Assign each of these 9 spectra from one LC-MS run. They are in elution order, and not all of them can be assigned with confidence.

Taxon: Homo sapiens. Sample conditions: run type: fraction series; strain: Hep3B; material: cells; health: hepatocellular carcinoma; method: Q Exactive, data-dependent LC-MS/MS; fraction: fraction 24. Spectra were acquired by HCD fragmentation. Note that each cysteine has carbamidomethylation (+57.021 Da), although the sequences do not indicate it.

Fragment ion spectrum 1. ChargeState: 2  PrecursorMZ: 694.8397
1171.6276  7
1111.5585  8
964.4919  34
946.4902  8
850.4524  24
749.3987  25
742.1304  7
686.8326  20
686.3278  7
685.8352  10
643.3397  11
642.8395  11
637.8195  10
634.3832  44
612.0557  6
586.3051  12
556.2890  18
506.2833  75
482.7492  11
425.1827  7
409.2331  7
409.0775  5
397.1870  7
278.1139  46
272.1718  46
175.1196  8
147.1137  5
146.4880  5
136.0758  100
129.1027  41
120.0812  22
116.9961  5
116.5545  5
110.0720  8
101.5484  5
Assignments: [(175.12, "y1"), (272.17, "y2"), (409.23, "y3"), (506.28, "y4"), (634.38, "y5"), (749.40, "y6"), (850.45, "y7"), (964.49, "y8"), (482.75, "y8(2+)"), (1111.56, "y9"), (556.29, "y9(2+)"), (637.82, "y10(2+)"), (278.11, "b3"), (425.18, "b4"), (946.49, "y8-18"), (397.19, "a4"), (685.84, "precursor-18(2+)"), (686.33, "precursor-17(2+)"), (110.07, "imm(H)"), (120.08, "imm(F)"), (136.08, "imm(Y)")]
Candidates:
  GGYFNTDKPHPR	99%
Species: Homo sapiens | Order not fixed by the main ion series: none

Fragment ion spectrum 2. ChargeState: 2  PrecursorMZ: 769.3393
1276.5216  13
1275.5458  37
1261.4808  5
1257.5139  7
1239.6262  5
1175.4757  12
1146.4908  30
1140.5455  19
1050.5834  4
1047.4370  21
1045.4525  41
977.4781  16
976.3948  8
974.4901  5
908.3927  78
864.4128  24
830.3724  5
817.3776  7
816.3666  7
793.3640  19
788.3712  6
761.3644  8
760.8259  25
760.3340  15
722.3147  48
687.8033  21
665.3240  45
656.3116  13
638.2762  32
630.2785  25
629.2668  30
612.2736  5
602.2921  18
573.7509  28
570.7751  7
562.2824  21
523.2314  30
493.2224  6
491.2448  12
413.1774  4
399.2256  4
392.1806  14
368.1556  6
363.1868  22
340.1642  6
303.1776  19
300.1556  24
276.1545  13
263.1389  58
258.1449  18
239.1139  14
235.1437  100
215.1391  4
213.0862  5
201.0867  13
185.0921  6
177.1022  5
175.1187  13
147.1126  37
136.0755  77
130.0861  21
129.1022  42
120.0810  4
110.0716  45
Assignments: [(147.11, "y1"), (276.15, "y2"), (363.19, "y3"), (491.24, "y4"), (562.28, "y5"), (722.31, "y6"), (908.39, "y7"), (1045.45, "y8"), (523.23, "y8(2+)"), (1146.49, "y9"), (573.75, "y9(2+)"), (1275.55, "y10"), (638.28, "y10(2+)"), (687.80, "y11(2+)"), (263.14, "b2"), (392.18, "b3"), (493.22, "b4"), (630.28, "b5"), (816.37, "b6"), (976.39, "b7"), (1047.44, "b8"), (1175.48, "b9"), (129.10, "y1-18"), (130.09, "y1-17"), (258.14, "y2-18"), (1257.51, "y10-18"), (629.27, "y10-18(2+)"), (612.27, "b5-18"), (235.14, "a2"), (602.29, "a5"), (788.37, "a6"), (760.33, "precursor-18(2+)"), (760.83, "precursor-17(2+)"), (239.11, "internal-TH"), (368.16, "internal-ETH"), (110.07, "imm(H)"), (136.08, "imm(Y)")]
Candidates:
  YVETHWCAQSEK	99%
Species: Homo sapiens | Order not fixed by the main ion series: none
Probable second peptide in the scan: EAVVYLAHTHDGAR, 2+, precursor 769.89. Ions: y1 175.12, b2 201.09, b3 300.16, y3 303.18, b4 399.23, y6 656.31, y7 793.36, y10 1140.55, y11 1239.63

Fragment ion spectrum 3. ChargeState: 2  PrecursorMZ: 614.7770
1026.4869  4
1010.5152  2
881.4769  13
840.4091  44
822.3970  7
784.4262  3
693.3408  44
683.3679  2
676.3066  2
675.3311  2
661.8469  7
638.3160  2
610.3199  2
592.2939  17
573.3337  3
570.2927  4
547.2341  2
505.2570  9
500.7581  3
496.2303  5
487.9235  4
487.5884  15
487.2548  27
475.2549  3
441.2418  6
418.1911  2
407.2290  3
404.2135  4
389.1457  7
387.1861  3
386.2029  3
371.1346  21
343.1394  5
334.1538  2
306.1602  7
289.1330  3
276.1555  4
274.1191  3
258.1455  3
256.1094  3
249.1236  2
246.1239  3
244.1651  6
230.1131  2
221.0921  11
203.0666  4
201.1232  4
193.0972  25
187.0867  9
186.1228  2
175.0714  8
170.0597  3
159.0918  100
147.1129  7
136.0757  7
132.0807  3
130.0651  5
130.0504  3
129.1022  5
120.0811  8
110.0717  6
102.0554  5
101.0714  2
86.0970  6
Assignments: [(147.11, "y1"), (276.16, "y2"), (404.21, "y3"), (505.26, "y4"), (592.29, "y5"), (693.34, "y6"), (840.41, "y7"), (1026.49, "y8"), (203.07, "b2"), (389.15, "b3"), (129.10, "y1-18"), (258.15, "y2-18"), (386.20, "y3-18"), (387.19, "y3-17"), (487.25, "y4-18"), (675.33, "y6-18"), (822.40, "y7-18"), (371.13, "b3-18"), (175.07, "a2"), (230.11, "internal-TQ"), (246.12, "internal-SW-28"), (249.12, "internal-FT"), (256.11, "internal-SW-18"), (274.12, "internal-SW"), (306.16, "internal-WF-28"), (334.15, "internal-WF"), (418.19, "internal-TSTQ"), (101.07, "imm(Q)"), (102.06, "imm(E)"), (120.08, "imm(F)"), (159.09, "imm(W)")]
Candidates:
  DSWFTSTQEK	99%
Species: Homo sapiens | Order not fixed by the main ion series: D1-S2

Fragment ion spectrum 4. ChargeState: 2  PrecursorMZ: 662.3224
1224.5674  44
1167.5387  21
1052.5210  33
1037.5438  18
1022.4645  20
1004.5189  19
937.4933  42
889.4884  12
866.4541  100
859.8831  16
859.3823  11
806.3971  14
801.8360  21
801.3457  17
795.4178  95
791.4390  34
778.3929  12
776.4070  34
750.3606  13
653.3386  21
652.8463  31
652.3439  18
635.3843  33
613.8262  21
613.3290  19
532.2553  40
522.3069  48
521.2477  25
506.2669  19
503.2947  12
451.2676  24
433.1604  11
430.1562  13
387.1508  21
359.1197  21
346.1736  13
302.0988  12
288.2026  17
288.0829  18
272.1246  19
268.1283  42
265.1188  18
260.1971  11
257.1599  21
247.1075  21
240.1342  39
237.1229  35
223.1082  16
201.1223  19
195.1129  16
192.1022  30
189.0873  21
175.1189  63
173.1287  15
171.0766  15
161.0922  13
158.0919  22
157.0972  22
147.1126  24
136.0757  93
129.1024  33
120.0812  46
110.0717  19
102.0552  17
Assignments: [(175.12, "y1"), (288.20, "y2"), (451.27, "y3"), (522.31, "y4"), (635.38, "y5"), (795.42, "y6"), (866.45, "y7"), (937.49, "y8"), (1052.52, "y9"), (1167.54, "y10"), (1224.57, "y11"), (157.10, "b2"), (272.12, "b3"), (387.15, "b4"), (158.09, "y1-17"), (778.39, "y6-17"), (129.10, "a2"), (288.08, "internal-GDD"), (302.10, "internal-DDA"), (359.12, "internal-GDDA"), (136.08, "imm(Y)")]
Candidates:
  VGDDAACIAYIR	99%
Species: Homo sapiens | Order not fixed by the main ion series: none

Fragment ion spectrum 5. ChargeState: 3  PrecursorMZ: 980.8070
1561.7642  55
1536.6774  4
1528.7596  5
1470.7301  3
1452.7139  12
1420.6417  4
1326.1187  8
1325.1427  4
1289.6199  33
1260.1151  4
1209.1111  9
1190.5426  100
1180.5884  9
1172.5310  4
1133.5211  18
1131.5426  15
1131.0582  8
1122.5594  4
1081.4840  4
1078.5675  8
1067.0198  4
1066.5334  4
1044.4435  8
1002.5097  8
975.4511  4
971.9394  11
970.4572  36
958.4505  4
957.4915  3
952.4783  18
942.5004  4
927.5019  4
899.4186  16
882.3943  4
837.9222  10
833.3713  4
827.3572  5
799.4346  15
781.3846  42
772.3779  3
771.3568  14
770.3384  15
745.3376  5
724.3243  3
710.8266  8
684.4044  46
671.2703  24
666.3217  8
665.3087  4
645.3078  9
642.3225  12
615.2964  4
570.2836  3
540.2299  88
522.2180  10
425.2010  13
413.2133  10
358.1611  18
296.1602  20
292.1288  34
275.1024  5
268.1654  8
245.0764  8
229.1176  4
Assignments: [(684.40, "y6"), (799.43, "y7"), (1078.57, "y10"), (1561.76, "y14"), (781.38, "y14(2+)"), (837.92, "y15(2+)"), (952.48, "y17(2+)"), (1066.53, "y19(2+)"), (1131.06, "y20(2+)"), (1180.59, "y21(2+)"), (1209.11, "y22(2+)"), (1325.14, "y24(2+)"), (292.13, "b2"), (772.38, "y14-18(2+)"), (275.10, "b2-17"), (358.16, "internal-VEE")]
Candidates:
  YQMTGVEEVTQIPQEEHAAN(+0.98)GPELLR	90%
Species: Homo sapiens | Order not fixed by the main ion series: Y1-Q2, M3-T4, E8-V9, T10-Q11, P13-E16, H17-A19, G21-R26

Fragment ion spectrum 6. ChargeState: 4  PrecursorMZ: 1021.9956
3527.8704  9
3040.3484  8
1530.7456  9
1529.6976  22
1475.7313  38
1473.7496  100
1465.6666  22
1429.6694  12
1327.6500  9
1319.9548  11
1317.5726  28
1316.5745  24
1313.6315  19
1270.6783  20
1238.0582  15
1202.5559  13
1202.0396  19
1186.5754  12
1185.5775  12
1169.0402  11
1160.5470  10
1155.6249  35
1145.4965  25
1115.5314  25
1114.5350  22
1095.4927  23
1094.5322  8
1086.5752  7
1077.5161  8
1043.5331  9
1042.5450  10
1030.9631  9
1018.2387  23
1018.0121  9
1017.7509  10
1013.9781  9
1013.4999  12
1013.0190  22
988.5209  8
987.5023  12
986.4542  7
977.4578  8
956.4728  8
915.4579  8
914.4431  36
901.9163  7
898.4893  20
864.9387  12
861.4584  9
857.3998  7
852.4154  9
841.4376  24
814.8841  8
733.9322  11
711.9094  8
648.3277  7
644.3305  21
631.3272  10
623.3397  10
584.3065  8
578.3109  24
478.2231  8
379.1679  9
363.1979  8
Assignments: [(363.20, "y3"), (478.22, "y4"), (857.40, "y7"), (986.45, "y8"), (1316.57, "y11"), (1429.67, "y12"), (814.88, "y14(2+)"), (901.92, "y16(2+)"), (1030.96, "y18(2+)"), (1095.49, "y19(2+)"), (1202.56, "y21(2+)"), (1238.06, "y22(2+)"), (1465.67, "y26(2+)"), (977.46, "y26(3+)"), (914.44, "b8"), (1042.55, "b9"), (1155.62, "b10"), (578.31, "b10(2+)"), (841.44, "b15(2+)"), (1013.02, "b18(2+)"), (1185.58, "b21(2+)"), (1017.75, "precursor-17(4+)"), (1317.57, "y11 13C")]
Candidates:
  KADVEEEIKIPVVCALTQ(+0.98)EESSAQLSNEEEHLDSTR	60%
  KADVEEEIKIPVVCALTQEESSAQLSNEEEHLDSTR selected as M+1	30%
Deamidation and a 13C precursor both add about 1 Da.
Species: Homo sapiens

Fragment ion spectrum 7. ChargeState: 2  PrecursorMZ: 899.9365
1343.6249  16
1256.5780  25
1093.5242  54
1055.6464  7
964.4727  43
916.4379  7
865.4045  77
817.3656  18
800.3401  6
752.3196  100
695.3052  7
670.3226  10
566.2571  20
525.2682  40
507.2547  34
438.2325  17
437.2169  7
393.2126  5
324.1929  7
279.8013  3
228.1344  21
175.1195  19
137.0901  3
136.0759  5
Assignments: [(175.12, "y1"), (437.22, "y3"), (566.26, "y4"), (695.31, "y5"), (752.32, "y6"), (865.40, "y7"), (964.47, "y8"), (1093.52, "y9"), (1256.58, "y10"), (1343.62, "y11"), (228.13, "b2"), (324.19, "b3-17"), (438.23, "b4-17"), (525.27, "b5-17"), (817.37, "b7-17"), (916.44, "b8-17"), (136.08, "imm(Y)")]
Candidates:
  QVLNSYEVLGEEFDR selected as M+1	90%
Species: Homo sapiens | Order not fixed by the main ion series: Q1-V2, L3-N4, F13-D14

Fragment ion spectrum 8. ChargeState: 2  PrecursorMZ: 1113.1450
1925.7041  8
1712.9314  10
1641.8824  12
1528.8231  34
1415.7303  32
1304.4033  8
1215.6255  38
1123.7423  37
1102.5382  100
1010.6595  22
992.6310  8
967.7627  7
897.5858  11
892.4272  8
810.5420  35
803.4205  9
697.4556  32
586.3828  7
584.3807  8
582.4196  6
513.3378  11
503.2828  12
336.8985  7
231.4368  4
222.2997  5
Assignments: [(503.28, "y4"), (803.42, "y7"), (1102.54, "y10"), (1215.63, "y11"), (1415.73, "y13"), (1528.82, "y14"), (1641.88, "y15"), (1712.93, "y16"), (513.34, "b5"), (584.38, "b6"), (697.46, "b7"), (810.54, "b8"), (897.59, "b9"), (1010.66, "b10"), (1123.74, "b11"), (992.63, "b10-18")]
Candidates:
  KLSALALLSLLPSDNSVIQDK	90%
Species: Homo sapiens | Order not fixed by the main ion series: K1-L5, P12-D14, N15-V17, I18-K21

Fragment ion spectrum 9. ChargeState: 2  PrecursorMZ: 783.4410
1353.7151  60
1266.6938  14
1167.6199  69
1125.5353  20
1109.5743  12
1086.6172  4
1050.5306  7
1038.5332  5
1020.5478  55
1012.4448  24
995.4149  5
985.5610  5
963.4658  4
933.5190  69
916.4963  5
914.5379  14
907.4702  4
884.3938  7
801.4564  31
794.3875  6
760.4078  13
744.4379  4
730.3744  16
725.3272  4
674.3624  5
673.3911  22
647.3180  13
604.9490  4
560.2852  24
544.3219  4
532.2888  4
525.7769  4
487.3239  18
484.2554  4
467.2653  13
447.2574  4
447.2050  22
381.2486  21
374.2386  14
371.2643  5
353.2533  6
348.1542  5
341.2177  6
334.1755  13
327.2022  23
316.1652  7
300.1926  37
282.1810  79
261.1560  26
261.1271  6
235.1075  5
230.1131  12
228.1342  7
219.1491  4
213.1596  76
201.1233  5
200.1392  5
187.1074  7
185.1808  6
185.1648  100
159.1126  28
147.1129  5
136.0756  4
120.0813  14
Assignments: [(147.11, "y1"), (261.16, "y2"), (374.24, "y3"), (487.32, "y4"), (933.52, "y7"), (467.27, "y7(2+)"), (1020.55, "y8"), (1167.62, "y9"), (1266.69, "y10"), (1353.72, "y11"), (213.16, "b2"), (300.19, "b3"), (916.50, "y7-17"), (282.18, "b3-18"), (381.25, "b4-18"), (185.16, "a2"), (159.11, "internal-SV-28"), (187.11, "internal-SV"), (200.14, "internal-IN-28"), (201.12, "internal-LS"), (228.13, "internal-IN"), (235.11, "internal-FS"), (316.17, "internal-SVF-18"), (334.18, "internal-SVF"), (341.22, "internal-LIN"), (348.15, "internal-SPY"), (447.21, "internal-PYW"), (447.26, "internal-LSVF"), (560.29, "internal-PYWL"), (120.08, "imm(F)"), (136.08, "imm(Y)")]
Candidates:
  VLSVFSPYWLINK	99%
Species: Homo sapiens | Order not fixed by the main ion series: V1-L2, P7-W9